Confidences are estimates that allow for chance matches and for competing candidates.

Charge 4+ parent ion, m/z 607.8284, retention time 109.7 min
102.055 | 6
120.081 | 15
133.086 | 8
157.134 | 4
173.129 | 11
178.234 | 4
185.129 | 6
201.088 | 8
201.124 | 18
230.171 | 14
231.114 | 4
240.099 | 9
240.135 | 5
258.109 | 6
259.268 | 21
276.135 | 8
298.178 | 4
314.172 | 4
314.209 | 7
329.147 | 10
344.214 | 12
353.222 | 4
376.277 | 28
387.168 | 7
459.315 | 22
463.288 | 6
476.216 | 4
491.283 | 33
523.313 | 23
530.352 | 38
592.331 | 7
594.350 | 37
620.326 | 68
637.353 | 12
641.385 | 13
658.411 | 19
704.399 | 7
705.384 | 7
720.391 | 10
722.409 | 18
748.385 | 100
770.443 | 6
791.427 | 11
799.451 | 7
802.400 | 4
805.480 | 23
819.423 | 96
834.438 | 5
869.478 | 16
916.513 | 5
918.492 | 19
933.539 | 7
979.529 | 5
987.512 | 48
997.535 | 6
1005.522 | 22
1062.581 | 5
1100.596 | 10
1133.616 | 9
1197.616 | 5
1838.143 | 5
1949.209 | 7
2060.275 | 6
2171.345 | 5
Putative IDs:
  (tmt)-NFEQAVSIIAEQFQAM(ox)K(tmt) [99%]
Modifications: a TMT 6/10/11-plex tag on the N-terminus, oxidation on M16 and a TMT 6/10/11-plex tag on K17
Elemental formula: C103[13C]8H176N24[15N]2O32S
Precursor mass error: -1.2 ppm
Bond coverage: 14 of 16
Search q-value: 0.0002
Protein: Probable inactive metalloprotease YmfF (ymfF, O31764)
Species: Bacillus subtilis
Stretches of unproven order: A10-E11
Peak assignments: 102.055 -> imm(E); 120.081 -> imm(F); 157.134 -> int IA-CO; 173.129 -> int SI-CO; 185.129 -> int IA; 201.088 -> int AE; 201.124 -> int SI; 230.171 -> cleaved tag; 240.099 -> int EQ-H2O; 258.109 -> int EQ; 276.135 -> int QF; 314.172 -> int IAE; 314.209 -> int SII; 329.147 -> int EQA; 344.214 -> b1; 376.277 -> y1; 459.315 -> y2-CH4SO; 463.288 -> a2; 476.216 -> int FEQA; 491.283 -> b2; 523.313 -> y2; 530.352 -> y3-CH4SO; 592.331 -> a3; 594.350 -> y3; 620.326 -> b3; 658.411 -> y4-CH4SO; 704.399 -> y4-H2O; 705.384 -> y4-NH3; 720.391 -> a4; 722.409 -> y4; 748.385 -> b4; 791.427 -> a5; 802.400 -> b5-NH3; 805.480 -> y5-CH4SO; 819.423 -> b5; 869.478 -> y5; 918.492 -> b6; 933.539 -> y6-CH4SO; 987.512 -> b7-H2O; 997.535 -> y6; 1005.522 -> b7; 1062.581 -> y7-CH4SO; 1100.596 -> b8-H2O; 1133.616 -> y8-CH4SO; 1197.616 -> y8

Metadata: Sample origin: Bacillus subtilis PY79. Sample details: strain: PY79; material: mature spores; extract: high pH reversed-phase peptide fraction; fraction: 7. Proteins were proteolysed with trypsin. The mass spectrometer used for acquisition was Orbitrap Fusion.